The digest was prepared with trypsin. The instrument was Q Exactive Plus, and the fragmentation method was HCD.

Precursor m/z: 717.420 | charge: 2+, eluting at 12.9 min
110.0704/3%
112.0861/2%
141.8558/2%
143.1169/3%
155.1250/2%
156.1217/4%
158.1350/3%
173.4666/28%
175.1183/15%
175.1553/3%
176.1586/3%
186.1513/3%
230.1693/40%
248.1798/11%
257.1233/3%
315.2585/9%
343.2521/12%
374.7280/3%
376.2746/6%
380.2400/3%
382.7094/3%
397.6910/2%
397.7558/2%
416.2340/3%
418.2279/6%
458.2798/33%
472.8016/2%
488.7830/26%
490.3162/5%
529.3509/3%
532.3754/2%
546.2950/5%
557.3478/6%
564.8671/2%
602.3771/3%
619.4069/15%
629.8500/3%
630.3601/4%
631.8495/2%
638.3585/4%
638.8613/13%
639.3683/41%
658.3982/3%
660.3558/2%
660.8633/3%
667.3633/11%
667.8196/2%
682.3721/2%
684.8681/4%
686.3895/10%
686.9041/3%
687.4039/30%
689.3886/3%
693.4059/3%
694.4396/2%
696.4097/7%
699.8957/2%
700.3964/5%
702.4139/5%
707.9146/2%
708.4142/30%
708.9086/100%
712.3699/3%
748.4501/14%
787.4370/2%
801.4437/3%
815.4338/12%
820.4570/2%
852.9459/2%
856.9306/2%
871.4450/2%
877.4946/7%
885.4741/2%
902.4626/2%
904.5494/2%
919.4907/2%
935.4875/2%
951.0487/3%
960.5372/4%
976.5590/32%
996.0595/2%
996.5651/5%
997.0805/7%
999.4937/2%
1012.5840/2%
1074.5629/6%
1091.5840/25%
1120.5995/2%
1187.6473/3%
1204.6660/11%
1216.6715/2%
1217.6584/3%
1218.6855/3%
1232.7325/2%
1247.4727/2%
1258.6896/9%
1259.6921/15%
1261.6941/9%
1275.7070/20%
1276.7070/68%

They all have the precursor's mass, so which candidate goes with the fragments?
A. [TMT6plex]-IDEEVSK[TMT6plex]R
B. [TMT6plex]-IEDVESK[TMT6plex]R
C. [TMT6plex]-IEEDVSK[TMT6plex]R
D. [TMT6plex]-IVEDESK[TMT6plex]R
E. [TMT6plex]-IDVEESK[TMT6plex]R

Answer E: [TMT6plex]-IDVEESK[TMT6plex]R. The b and y ions that match come to 12 for A, 12 for B, 9 for C, 12 for D and 17 for E.

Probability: 0.99
Annotated peaks:
* 175.1183 = y1
* 532.3754 = y2
* 619.4069 = y3
* 748.4501 = y4
* 374.7280 = y4²⁺
* 877.4946 = y5
* 976.5590 = y6
* 488.7830 = y6²⁺
* 1091.5840 = y7
* 546.2950 = y7²⁺
* 343.2521 = b1
* 458.2798 = b2
* 557.3478 = b3
* 686.3895 = b4
* 815.4338 = b5
* 902.4626 = b6
* 630.3601 = b7²⁺
* 602.3771 = y3-NH3
* 1074.5629 = y7-NH3
* 315.2585 = a1
* 529.3509 = a3
* 658.3982 = a4
* 787.4370 = a5
* 708.4142 = precursor-H2O²⁺
* 708.9086 = precursor-NH3²⁺
* 112.0861 = Imm-R-NH3
* 230.1693 = cleaved tag